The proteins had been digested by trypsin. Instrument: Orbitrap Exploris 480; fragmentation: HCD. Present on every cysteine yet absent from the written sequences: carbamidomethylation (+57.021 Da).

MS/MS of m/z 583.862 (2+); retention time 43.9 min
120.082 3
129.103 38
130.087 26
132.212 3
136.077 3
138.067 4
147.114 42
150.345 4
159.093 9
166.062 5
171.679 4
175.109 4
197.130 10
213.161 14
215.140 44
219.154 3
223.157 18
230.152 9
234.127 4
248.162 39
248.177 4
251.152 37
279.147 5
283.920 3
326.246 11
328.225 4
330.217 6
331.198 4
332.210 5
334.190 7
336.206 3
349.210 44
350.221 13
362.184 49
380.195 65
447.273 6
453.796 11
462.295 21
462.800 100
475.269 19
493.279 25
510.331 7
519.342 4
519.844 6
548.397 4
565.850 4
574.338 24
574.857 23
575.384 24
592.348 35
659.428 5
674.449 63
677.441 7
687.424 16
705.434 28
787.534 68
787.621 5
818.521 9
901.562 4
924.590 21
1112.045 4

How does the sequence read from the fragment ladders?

For the precursor at m/z 583.862 in charge state 2+, the neutral mass is 1165.709 Da.

From a start of water plus a proton (19.018), the y ions read from the C-terminal end:
y1 147.114: +128.096 = K
y2 248.162: +101.048 = T
y3 349.210: +101.048 = T
y4 462.295: +113.085 = L/I
y5 575.384: +113.089 = L/I
y6 674.449: +99.065 = V
y7 787.534: +113.085 = L/I
y8 924.590: +137.056 = H
Last y ion to MH+: 242.13 = perhaps E + L/I, or K + N (order unknown)

Reading from the N-terminal end, the b series starts at a proton (1.007):
b? 380.195: +379.188 = a gap, left open
b? 493.279: +113.084 = L/I
b? 592.348: +99.069 = V
b? 705.434: +113.086 = L/I
b? 818.521: +113.087 = L/I
From the final b ion to the whole peptide (MH+ minus water): 330.19 = a gap, left open

These singly charged ions give only part of the sequence: <242.13>HLVLLTTK. Any L could be I.

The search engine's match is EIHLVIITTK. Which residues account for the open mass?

242.13 Da is EI, whose residues add up to 242.127.
Calculated mass 1165.707 Da; observed 1165.709 Da.

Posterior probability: 99%
Ion assignments:
147.11 y1
248.16 y2
349.21 y3
462.30 y4
575.38 y5
674.45 y6
787.53 y7
924.59 y8
462.80 y8 2+
519.34 y9 2+
380.20 b3
493.28 b4
592.35 b5
705.43 b6
818.52 b7
129.10 y1-H2O
130.09 y1-NH3
230.15 y2-H2O
331.20 y3-H2O
453.80 y8-H2O 2+
362.18 b3-H2O
475.27 b4-H2O
574.34 b5-H2O
687.42 b6-H2O
901.56 b8-H2O
215.14 a2
677.44 a6
574.86 parent-H2O 2+
213.16 int(LV)
223.16 int(IH-CO)
251.15 int(IH)
326.25 int(LVI)
328.23 int(IIT)
350.22 int(HLV)